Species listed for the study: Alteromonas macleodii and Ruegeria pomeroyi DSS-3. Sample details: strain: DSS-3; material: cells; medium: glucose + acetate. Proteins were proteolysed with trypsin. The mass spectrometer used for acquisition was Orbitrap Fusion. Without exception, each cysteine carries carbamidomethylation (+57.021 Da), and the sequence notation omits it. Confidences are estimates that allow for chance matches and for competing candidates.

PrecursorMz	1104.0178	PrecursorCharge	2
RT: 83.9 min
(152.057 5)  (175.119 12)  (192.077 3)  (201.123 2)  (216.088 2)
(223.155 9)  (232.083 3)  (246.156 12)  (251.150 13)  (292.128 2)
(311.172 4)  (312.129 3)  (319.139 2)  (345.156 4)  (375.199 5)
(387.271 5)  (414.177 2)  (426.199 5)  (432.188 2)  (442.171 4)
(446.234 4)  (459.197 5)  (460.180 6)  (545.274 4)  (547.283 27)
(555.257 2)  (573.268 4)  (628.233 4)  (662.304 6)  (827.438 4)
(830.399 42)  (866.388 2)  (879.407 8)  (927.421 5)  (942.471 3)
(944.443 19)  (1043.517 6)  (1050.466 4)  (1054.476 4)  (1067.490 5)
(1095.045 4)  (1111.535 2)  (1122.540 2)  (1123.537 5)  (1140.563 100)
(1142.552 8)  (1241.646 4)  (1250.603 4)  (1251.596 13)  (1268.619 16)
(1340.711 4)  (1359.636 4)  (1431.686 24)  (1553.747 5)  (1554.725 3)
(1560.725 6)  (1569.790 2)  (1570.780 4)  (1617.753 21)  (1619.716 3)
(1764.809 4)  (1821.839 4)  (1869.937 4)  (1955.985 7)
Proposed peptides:
#1 LSANGFGEYQPVNPADTAEAR [very strong, 99%]
Mods: none | Error: -3.6 ppm | Cleavages seen: 17 of 20 | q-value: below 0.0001 | Taxon: Ruegeria pomeroyi | Precursor neutral mass: 2206.021 Da | Order not shown by the fragments: L1-S2, A3-N4, P14-A15
Fragment matches: [(175.119, "y1"), (201.123, "b2"), (246.156, "y2"), (292.128, "int. YQ"), (311.172, "int. PVN"), (319.139, "int. NGF"), (375.199, "y3"), (426.199, "b5-NH3"), (446.234, "y4"), (547.283, "y5"), (573.268, "b6-NH3"), (662.304, "y6"), (830.399, "y8"), (927.421, "y9-NH3"), (944.443, "y9"), (1043.517, "y10"), (1123.537, "y11-NH3"), (1140.563, "y11"), (1250.603, "y12-H2O"), (1251.596, "y12-NH3"), (1268.619, "y12"), (1359.636, "b13-H2O"), (1431.686, "y13"), (1560.725, "y14"), (1617.753, "y15"), (1764.809, "y16"), (1821.839, "y17")]